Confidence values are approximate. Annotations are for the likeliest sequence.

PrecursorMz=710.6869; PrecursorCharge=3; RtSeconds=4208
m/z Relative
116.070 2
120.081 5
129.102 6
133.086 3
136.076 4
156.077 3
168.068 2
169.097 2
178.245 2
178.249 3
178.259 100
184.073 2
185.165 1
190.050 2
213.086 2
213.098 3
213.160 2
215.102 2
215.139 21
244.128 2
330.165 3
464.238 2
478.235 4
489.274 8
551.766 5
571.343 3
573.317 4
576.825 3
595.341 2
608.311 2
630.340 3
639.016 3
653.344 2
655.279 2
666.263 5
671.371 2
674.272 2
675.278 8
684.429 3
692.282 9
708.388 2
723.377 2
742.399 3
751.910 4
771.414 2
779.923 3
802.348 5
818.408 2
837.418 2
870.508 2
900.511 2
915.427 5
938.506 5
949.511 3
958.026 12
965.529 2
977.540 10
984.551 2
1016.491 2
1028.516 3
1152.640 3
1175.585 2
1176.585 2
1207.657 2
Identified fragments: 120.081 imm(F); 156.077 y1; 213.098 y2; 215.102 b2; 478.235 b8++; 551.766 b9++; 608.311 b10++; 655.279 y6; 802.348 y7; 818.408 b7; 915.427 y8; 1028.516 y9; 1175.585 y10; 1176.585 y10 isotope
Leading candidate: VDDKVNFHFILFNNVDGH
Confidence in the match: 90%
Modifications: none | Elemental formula: C98H140N26O28 | Error: +2.7 ppm | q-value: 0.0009 | Protein: Ubiquitin carboxyl-terminal hydrolase isozyme L1 (UCHL1, P09936) | Location: 154-171 | Precursor neutral mass: 2129.039 Da | Order not fixed by the main ion series: V1-D2, D3-F7, N13-D16
Likely co-fragmented peptide: IRYTKLSDPANWLKIDPV [z=3] - 215.139 y2; 330.165 y3; 571.343 y5; 684.429 y6; 870.508 y7; 977.540 b8; 984.551 y8; 1152.640 y10

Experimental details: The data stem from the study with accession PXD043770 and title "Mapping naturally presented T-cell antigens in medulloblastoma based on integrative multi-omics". Species: Homo sapiens. Enzyme: none (no digestion step). Measured on Orbitrap Fusion Lumos (HCD).